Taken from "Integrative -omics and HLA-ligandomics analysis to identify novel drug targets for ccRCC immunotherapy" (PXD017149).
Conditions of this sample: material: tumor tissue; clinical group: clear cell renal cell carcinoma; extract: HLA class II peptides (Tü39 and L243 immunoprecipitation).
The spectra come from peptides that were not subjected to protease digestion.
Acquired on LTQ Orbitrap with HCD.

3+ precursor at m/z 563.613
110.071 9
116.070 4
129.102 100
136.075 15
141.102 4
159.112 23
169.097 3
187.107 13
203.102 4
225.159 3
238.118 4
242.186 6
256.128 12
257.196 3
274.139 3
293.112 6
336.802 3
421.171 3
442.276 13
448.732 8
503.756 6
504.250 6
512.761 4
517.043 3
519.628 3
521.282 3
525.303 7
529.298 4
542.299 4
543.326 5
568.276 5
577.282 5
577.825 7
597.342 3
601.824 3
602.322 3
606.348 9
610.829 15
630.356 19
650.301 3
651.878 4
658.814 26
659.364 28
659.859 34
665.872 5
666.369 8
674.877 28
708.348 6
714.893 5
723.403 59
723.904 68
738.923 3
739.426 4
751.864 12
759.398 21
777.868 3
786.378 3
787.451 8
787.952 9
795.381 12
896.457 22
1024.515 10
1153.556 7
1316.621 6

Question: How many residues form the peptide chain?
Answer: 15 residues.

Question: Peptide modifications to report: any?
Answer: Negative.

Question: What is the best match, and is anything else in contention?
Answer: VSSVYEQHESTPLRG
Estimated confidence: almost certain

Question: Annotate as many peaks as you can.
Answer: y11(2+) = 658.814; a2 = 159.112; y8 = 896.457; y7 = 759.398; y6 = 630.356; Y immonium = 136.075; y4 = 442.276; b2 = 187.107; y14(2+) = 795.381; b3-H2O = 256.128; y13(2+) = 751.864; y9 = 1024.515; H immonium = 110.071; y8(2+) = 448.732; y10 = 1153.556; y9-NH3(2+) = 504.250; y11 = 1316.621; y12(2+) = 708.348; y9-H2O(2+) = 503.756; y10-H2O(2+) = 568.276; y5 = 543.326; y10(2+) = 577.282; y9(2+) = 512.761; b2-H2O = 169.097; b3 = 274.139; y11-NH3(2+) = 650.301; internal YEQ = 421.171; y14-H2O(2+) = 786.378